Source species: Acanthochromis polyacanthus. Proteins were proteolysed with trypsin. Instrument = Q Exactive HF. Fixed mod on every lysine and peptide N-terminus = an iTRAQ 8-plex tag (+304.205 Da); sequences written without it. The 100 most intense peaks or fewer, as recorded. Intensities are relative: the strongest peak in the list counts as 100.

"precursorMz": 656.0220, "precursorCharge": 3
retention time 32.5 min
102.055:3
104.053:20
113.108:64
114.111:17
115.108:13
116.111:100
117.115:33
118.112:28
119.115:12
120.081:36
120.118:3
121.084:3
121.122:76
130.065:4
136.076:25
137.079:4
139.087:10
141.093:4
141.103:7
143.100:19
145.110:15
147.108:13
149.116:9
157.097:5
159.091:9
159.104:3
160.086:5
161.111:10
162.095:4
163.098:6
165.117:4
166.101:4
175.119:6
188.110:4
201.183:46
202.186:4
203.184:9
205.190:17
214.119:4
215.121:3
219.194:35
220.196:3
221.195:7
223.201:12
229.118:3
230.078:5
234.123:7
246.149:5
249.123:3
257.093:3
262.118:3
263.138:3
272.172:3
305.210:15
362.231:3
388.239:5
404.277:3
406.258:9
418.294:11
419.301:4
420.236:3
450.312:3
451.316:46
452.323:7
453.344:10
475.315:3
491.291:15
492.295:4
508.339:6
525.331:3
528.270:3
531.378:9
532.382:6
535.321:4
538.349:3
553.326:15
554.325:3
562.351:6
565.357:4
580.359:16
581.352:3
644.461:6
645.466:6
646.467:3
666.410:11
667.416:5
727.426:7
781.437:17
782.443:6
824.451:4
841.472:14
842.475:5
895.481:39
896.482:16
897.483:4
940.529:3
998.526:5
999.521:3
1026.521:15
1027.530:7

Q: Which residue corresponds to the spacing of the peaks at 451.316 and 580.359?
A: That is a gap of 129.043, so it matches glutamate (E) (residue mass 129.043).

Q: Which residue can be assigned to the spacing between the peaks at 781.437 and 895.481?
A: The match is asparagine (N): gap 114.044, residue mass 114.043.

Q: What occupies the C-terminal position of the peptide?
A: K = lysine.

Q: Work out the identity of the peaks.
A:
Imm-E 102.06
Imm-M 104.05
reporter ion 113.11
reporter ion 114.11
reporter ion 115.11
reporter ion 116.11
reporter ion 117.12
reporter ion 118.11
reporter ion 119.12
reporter ion 120.12
reporter ion 121.12
tag ion 305.21
b1 406.26
y1 451.32
y1 isotope 452.32
a2 525.33
b2-H2O 535.32
b2 553.33
b2 isotope 554.33
y2-H2O 562.35
y2 580.36
b3 666.41
b3 isotope 667.42
y3 727.43
b4 781.44
b4 isotope 782.44
y4 841.47
y4 isotope 842.48
b5 895.48
b5 isotope 896.48
b5 2nd isotope 897.48
y5 940.53
a6 998.53
a6 isotope 999.52
b6 1026.52
b6 isotope 1027.53

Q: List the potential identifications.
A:
  TFIDNMVNFEK, probability 0.99

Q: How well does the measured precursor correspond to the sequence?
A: We calculate m/z 656.0236, so the error is -2.5 ppm.

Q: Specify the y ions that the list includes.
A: y1, y2, y3, y4 and y5.

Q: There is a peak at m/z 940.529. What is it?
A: Identity of m/z 940.529: y5 - the last 5 residues (VNFEK), charge 1+.